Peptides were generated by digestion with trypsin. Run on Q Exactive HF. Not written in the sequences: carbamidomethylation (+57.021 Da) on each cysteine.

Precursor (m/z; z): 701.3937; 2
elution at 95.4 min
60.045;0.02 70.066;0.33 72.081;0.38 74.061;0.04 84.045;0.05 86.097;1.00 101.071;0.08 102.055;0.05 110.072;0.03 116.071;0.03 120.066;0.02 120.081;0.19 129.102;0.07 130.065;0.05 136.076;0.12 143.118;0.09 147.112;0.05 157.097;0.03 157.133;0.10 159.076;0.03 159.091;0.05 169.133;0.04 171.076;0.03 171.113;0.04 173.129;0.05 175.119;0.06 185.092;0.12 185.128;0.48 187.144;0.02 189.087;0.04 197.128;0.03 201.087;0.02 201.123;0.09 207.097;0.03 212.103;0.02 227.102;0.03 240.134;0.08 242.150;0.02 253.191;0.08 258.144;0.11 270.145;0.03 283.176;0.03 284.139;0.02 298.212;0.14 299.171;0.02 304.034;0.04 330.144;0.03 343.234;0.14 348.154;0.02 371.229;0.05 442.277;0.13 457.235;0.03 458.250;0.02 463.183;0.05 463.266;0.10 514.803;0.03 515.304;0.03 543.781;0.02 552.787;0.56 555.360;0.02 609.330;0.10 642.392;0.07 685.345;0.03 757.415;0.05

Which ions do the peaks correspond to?
y1 at 175.119, y4 at 442.277, y5 at 555.360, y6 at 642.392, y7 at 757.415, y10(2+) at 552.787, y11(2+) at 609.330, b2 at 185.128, b3 at 298.212, y10-H2O(2+) at 543.781, a2 at 157.133, internal AV-CO at 143.118, internal PS-CO at 157.097, internal AV at 171.113, internal SL-CO at 173.129, internal PS at 185.092, internal SL at 201.123, internal PSY-H2O at 330.144, internal PSY at 348.154, internal PSYD at 463.183, imm. S at 60.045, imm. P at 70.066, imm. V at 72.081, imm. L/I at 86.097, imm. Y at 136.076

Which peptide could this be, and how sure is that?
LALPSYDSLPAVR
Chance of being right: 0.99

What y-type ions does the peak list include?
y1, y4, y5, y6, y7, y10 and y11.

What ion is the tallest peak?
m/z 86.097 is due to imm. L/I, that is, the immonium ion of leucine or isoleucine.

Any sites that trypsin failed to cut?
There are none.

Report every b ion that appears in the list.
b2 and b3.